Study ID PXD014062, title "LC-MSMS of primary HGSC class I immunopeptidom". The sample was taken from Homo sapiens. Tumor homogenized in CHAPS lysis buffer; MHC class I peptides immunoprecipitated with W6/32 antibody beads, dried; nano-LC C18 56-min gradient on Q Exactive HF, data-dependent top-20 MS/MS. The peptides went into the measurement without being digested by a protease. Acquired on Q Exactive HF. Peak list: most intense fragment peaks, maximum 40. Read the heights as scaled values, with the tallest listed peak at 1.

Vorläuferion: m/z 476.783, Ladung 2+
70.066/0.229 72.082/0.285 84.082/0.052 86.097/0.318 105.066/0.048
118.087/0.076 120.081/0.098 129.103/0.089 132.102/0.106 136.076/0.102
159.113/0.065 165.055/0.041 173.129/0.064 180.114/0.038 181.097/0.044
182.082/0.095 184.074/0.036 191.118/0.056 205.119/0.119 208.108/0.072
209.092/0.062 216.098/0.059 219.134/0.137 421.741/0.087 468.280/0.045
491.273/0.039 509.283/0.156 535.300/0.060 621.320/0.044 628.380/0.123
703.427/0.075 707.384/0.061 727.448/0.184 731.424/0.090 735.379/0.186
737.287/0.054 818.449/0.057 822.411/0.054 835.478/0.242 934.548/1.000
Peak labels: 118.087 y1; 205.119 y2; 628.380 y6; 727.448 y7; 835.478 b8; 208.108 b2-18; 209.092 b2-17; 535.300 b5-17; 731.424 b7-17; 818.449 b8-17; 70.066 imm. P; 72.082 imm. V
Likeliest peptide: QPVARPVSV [99%]
Theoretical neutral mass: 951.5502 Da
Explained intensity: 33%
Cleavages seen: 4 of 8
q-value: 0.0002
From protein: PHD and RING finger domain-containing protein 1 (PHRF1, Q9P1Y6)
Protein positions: 473-481
Organism: Homo sapiens